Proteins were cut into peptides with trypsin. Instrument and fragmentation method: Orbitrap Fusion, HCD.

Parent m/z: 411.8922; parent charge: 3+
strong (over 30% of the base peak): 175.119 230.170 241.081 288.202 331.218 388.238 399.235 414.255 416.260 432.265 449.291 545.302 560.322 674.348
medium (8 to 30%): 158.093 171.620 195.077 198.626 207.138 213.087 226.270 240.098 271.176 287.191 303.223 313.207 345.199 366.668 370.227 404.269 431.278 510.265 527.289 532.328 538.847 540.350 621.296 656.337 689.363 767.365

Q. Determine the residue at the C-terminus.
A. Arginine, symbol R.

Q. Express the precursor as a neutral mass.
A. Multiplying (m/z − 1.00728) by 3 gives a neutral mass of 1232.655 Da.

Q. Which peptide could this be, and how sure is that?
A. [+229.1629]-TTQEEQLR [near certain]

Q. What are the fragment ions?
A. 175.119 (y1), 432.265 (b2), 416.260 (y3), 545.302 (y4), 331.218 (b1), 414.255 (b2-18), 288.202 (y2), 230.170 (intact tag), 674.348 (y5), 560.322 (b3), 399.235 (y3-17), 158.093 (y1-17), 527.289 (y4-18), 404.269 (a2), 271.176 (y2-17), 532.328 (a3), 656.337 (y5-18), 303.223 (a1), 689.363 (b4)

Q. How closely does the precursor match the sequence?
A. Referenced to the computed m/z of 411.8927, the error is -1.3 ppm.